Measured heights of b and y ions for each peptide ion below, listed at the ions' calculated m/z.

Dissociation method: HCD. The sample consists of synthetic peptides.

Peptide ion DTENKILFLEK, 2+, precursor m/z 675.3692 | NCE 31
m/z 147.113 | rel_int 93 | label y1
m/z 217.082 | rel_int 39 | label b2
m/z 276.155 | rel_int 86 | label y2
m/z 346.124 | rel_int 18 | label b3
m/z 389.239 | rel_int 64 | label y3
m/z 445.789 | rel_int 7 | label y7^2
m/z 460.167 | rel_int 18 | label b4
m/z 502.811 | rel_int 39 | label y8^2
m/z 536.308 | rel_int 86 | label y4
m/z 567.332 | rel_int 21 | label y9^2
m/z 588.262 | rel_int 21 | label b5
m/z 617.856 | rel_int 75 | label y10^2
m/z 649.392 | rel_int 100 | label y5
m/z 701.346 | rel_int 61 | label b6
m/z 762.476 | rel_int 100 | label y6
m/z 814.430 | rel_int 46 | label b7
m/z 890.571 | rel_int 46 | label y7
m/z 961.499 | rel_int 46 | label b8
m/z 1004.614 | rel_int 54 | label y8
m/z 1074.583 | rel_int 18 | label b9
m/z 1133.656 | rel_int 25 | label y9
m/z 1203.626 | rel_int 11 | label b10

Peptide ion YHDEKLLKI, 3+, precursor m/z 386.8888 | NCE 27
m/z 132.102 | rel_int 29 | label y1
m/z 243.686 | rel_int 7 | label y4^2
m/z 260.197 | rel_int 56 | label y2
m/z 301.130 | rel_int 89 | label b2
m/z 307.734 | rel_int 8 | label y5^2
m/z 337.151 | rel_int 4 | label b5^2
m/z 372.255 | rel_int 20 | label y6^2
m/z 373.281 | rel_int 37 | label y3
m/z 393.693 | rel_int 10 | label b6^2
m/z 416.156 | rel_int 100 | label b3
m/z 429.768 | rel_int 14 | label y7^2
m/z 450.235 | rel_int 6 | label b7^2
m/z 486.365 | rel_int 25 | label y4
m/z 498.298 | rel_int 76 | label y8^2
m/z 514.282 | rel_int 14 | label b8^2
m/z 545.199 | rel_int 20 | label b4
m/z 614.460 | rel_int 3 | label y5
m/z 673.294 | rel_int 11 | label b5
m/z 743.503 | rel_int 2 | label y6
m/z 786.378 | rel_int 10 | label b6
m/z 858.529 | rel_int 4 | label y7
m/z 899.462 | rel_int 9 | label b7

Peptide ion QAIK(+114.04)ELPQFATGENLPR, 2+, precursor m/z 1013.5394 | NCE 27
m/z 200.103 | rel_int 2 | label b2
m/z 272.172 | rel_int 8 | label y2
m/z 313.187 | rel_int 5 | label b3
m/z 555.325 | rel_int 3 | label b4
m/z 684.367 | rel_int 4 | label b5
m/z 685.363 | rel_int 7 | label y6
m/z 786.410 | rel_int 7 | label y7
m/z 797.452 | rel_int 18 | label b6
m/z 857.448 | rel_int 15 | label y8
m/z 913.992 | rel_int 8 | label y15^2
m/z 1004.516 | rel_int 55 | label y9
m/z 1132.575 | rel_int 3 | label y10
m/z 1229.627 | rel_int 100 | label y11
m/z 1342.711 | rel_int 15 | label y12
m/z 1471.754 | rel_int 15 | label y13
m/z 1713.892 | rel_int 6 | label y14

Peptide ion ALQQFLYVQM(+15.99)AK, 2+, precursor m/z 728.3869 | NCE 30
m/z 147.113 | rel_int 19 | label y1
m/z 185.128 | rel_int 39 | label b2
m/z 313.187 | rel_int 35 | label b3
m/z 365.185 | rel_int 32 | label y3
m/z 441.246 | rel_int 23 | label b4
m/z 493.244 | rel_int 45 | label y4
m/z 588.314 | rel_int 22 | label b5
m/z 592.312 | rel_int 67 | label y5
m/z 755.376 | rel_int 100 | label y6
m/z 868.460 | rel_int 75 | label y7
m/z 1015.528 | rel_int 74 | label y8
m/z 1143.587 | rel_int 51 | label y9
m/z 1271.645 | rel_int 9 | label y10

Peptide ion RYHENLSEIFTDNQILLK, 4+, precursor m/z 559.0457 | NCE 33
m/z 147.113 | rel_int 27 | label y1
m/z 260.197 | rel_int 20 | label y2
m/z 350.662 | rel_int 34 | label b5^2
m/z 373.281 | rel_int 17 | label y3
m/z 407.204 | rel_int 24 | label b6^2
m/z 450.720 | rel_int 17 | label b7^2
m/z 457.231 | rel_int 7 | label b3
m/z 486.365 | rel_int 12 | label y4
m/z 515.241 | rel_int 100 | label b8^2
m/z 571.783 | rel_int 22 | label b9^2
m/z 586.273 | rel_int 7 | label b4
m/z 614.424 | rel_int 5 | label y5
m/z 700.316 | rel_int 10 | label b5
m/z 728.466 | rel_int 17 | label y6
m/z 813.400 | rel_int 12 | label b6
m/z 843.493 | rel_int 22 | label y7
m/z 874.405 | rel_int 2 | label b14^2
m/z 900.432 | rel_int 5 | label b7
m/z 944.541 | rel_int 24 | label y8
m/z 1029.475 | rel_int 39 | label b8
m/z 1142.559 | rel_int 7 | label b9

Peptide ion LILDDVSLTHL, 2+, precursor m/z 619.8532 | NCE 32
m/z 132.102 | rel_int 7 | label y1
m/z 227.175 | rel_int 48 | label b2
m/z 269.161 | rel_int 31 | label y2
m/z 340.259 | rel_int 3 | label b3
m/z 370.208 | rel_int 18 | label y3
m/z 483.293 | rel_int 6 | label y4
m/z 506.769 | rel_int 5 | label y9^2
m/z 570.325 | rel_int 25 | label y5
m/z 669.393 | rel_int 16 | label y6
m/z 784.420 | rel_int 17 | label y7
m/z 899.447 | rel_int 51 | label y8
m/z 1012.531 | rel_int 100 | label y9
m/z 1125.615 | rel_int 7 | label y10

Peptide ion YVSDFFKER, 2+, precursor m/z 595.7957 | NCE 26
m/z 175.119 | rel_int 6 | label y1
m/z 263.139 | rel_int 25 | label b2
m/z 304.162 | rel_int 2 | label y2
m/z 350.171 | rel_int 3 | label b3
m/z 363.700 | rel_int 3 | label y5^2
m/z 432.257 | rel_int 4 | label y3
m/z 464.730 | rel_int 41 | label y7^2
m/z 514.264 | rel_int 16 | label y8^2
m/z 579.325 | rel_int 7 | label y4
m/z 726.393 | rel_int 13 | label y5
m/z 841.420 | rel_int 10 | label y6
m/z 928.452 | rel_int 100 | label y7
m/z 1016.472 | rel_int 2 | label b8
m/z 1027.521 | rel_int 4 | label y8

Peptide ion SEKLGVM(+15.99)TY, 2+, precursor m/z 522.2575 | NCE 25
m/z 182.081 | rel_int 59 | label y1
m/z 217.082 | rel_int 51 | label b2
m/z 258.145 | rel_int 1 | label b5^2
m/z 283.129 | rel_int 100 | label y2
m/z 345.177 | rel_int 10 | label b3
m/z 381.197 | rel_int 29 | label b7^2
m/z 430.164 | rel_int 25 | label y3
m/z 431.721 | rel_int 23 | label b8^2
m/z 458.261 | rel_int 29 | label b4
m/z 515.282 | rel_int 11 | label b5
m/z 529.233 | rel_int 4 | label y4
m/z 586.254 | rel_int 4 | label y5
m/z 614.351 | rel_int 41 | label b6
m/z 699.338 | rel_int 17 | label y6
m/z 761.386 | rel_int 66 | label b7
m/z 827.433 | rel_int 74 | label y7
m/z 862.434 | rel_int 47 | label b8
m/z 956.476 | rel_int 4 | label y8